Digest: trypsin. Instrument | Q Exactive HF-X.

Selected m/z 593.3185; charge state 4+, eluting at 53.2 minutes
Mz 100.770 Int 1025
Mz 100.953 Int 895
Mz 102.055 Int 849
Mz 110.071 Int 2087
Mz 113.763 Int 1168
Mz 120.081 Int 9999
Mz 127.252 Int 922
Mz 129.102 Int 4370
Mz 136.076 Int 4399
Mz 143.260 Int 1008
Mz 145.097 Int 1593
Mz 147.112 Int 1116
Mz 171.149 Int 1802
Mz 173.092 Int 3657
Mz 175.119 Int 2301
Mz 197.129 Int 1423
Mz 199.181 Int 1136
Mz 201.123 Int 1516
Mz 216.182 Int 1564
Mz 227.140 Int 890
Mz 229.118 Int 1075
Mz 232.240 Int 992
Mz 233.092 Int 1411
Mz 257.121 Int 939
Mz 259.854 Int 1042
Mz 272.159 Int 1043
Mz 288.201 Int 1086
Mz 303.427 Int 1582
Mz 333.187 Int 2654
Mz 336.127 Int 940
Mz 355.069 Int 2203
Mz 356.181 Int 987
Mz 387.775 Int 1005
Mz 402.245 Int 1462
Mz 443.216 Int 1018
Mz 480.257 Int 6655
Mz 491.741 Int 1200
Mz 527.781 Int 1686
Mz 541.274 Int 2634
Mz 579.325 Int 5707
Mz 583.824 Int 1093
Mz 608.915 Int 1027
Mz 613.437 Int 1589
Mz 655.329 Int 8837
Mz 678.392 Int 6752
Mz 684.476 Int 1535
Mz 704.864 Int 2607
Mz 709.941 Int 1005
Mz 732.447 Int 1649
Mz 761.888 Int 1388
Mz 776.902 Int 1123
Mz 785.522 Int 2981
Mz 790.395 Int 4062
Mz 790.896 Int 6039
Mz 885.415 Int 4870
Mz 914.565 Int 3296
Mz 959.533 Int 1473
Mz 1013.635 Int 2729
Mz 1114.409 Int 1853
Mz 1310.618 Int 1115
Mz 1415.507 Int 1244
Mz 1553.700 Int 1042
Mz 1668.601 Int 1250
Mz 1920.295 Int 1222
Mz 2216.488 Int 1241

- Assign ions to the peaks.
  102.06 = immonium E, 110.07 = immonium H, 120.08 = immonium F, 175.12 = y(1), 197.13 = int(PV), 201.12 = int(LD-CO), 229.12 = int(LD), 333.19 = y(3), 443.22 = b(7)²⁺, 480.26 = y(4), 491.74 = b(8)²⁺, 541.27 = b(9)²⁺, 579.33 = y(5), 655.33 = b(11)²⁺, 678.39 = y(6), 704.86 = b(12)²⁺, 761.89 = b(13)²⁺, 790.40 = b(14)²⁺, 790.90 = b(14)²⁺+i, 885.42 = b(7)

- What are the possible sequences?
  FLDRSEHPVIDVNGIVVFGTR
Chance of being right: 0.99

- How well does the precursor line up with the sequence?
  A theoretical m/z of 593.3196 puts the error at -1.8 ppm.

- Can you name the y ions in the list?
  y1, y3, y4, y5 and y6.